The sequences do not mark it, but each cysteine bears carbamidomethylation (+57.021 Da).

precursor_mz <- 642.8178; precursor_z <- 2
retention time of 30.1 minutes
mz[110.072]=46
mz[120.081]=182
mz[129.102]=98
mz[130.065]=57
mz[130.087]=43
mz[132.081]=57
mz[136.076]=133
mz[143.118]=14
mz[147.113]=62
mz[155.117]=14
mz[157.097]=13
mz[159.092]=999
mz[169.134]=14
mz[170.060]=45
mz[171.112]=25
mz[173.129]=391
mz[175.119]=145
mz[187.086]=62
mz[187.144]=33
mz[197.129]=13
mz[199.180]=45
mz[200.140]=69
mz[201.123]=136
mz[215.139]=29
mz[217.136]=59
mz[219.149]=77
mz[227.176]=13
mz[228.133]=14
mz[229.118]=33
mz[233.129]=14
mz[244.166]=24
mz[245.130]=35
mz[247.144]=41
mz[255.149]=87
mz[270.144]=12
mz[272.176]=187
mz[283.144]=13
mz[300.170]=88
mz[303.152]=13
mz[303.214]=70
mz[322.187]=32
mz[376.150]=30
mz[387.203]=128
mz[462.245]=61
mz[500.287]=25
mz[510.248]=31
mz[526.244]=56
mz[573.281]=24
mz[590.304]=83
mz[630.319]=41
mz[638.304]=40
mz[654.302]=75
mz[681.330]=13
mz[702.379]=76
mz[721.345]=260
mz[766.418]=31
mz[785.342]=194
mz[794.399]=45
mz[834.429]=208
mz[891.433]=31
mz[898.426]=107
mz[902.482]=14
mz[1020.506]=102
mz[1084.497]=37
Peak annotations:
175.12 → y(1)
322.19 → y(2)
526.24 → y(4)
654.30 → y(5)
785.34 → y(6)
898.43 → y(7)
1084.50 → y(8)
201.12 → b(2)
387.20 → b(3)
500.29 → b(4)
462.25 → y(4)-CH4SO
590.30 → y(5)-CH4SO
721.35 → y(6)-CH4SO
834.43 → y(7)-CH4SO
1020.51 → y(8)-CH4SO
173.13 → a(2)
217.14 → internal-LM-CO
245.13 → internal-LM
272.18 → internal-LW-CO
300.17 → internal-LW
120.08 → F immonium
159.09 → W immonium
Sequences that fit:
* SLWLMQGM[+15.9949]FR (confidence 0.65)
* SLWLM[+15.9949]QGMFR (confidence 0.35)
The site of the modification is ambiguous.
Precursor neutral mass: 1283.621 Da

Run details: The sample was digested using trypsin. Recorded on Q Exactive.